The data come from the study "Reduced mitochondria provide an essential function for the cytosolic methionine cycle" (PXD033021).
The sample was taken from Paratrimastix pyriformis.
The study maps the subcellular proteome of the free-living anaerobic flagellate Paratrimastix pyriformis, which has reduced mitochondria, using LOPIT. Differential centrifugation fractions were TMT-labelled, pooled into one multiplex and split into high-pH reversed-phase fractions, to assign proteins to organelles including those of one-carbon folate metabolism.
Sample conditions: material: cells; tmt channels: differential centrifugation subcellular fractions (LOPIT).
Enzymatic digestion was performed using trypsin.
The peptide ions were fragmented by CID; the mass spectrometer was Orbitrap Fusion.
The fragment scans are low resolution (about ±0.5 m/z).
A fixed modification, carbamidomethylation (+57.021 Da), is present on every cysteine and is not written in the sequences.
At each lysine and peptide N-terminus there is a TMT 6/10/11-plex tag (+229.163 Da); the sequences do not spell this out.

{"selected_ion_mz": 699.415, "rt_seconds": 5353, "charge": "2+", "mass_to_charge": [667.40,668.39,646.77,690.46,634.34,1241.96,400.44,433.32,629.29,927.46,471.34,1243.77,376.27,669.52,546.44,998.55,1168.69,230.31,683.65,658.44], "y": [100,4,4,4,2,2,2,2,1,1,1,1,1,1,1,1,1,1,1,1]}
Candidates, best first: {"GLAYAM[Oxidation]IGK": "90%"}
Share of listed intensity explained: 9%; Backbone bonds with an ion: 5 of 8; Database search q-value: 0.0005; From protein: Mitochondrial import receptor subunit TOM34 (PAPYR_3291, A0ABQ8UN85); Protein positions: 219-227; Species: Paratrimastix pyriformis; Neutral mass: 1396.815 Da; Stretches of unproven order: G1-A3, A5-M6
Fragment assignments:
| m/z | ion |
|---|---|
| 690.46 | prec-H2O 2+ |
| 634.34 | b4 |
| 433.32 | y2 |
| 471.34 | b3 |
| 376.27 | y1 |
| 546.44 | y3 |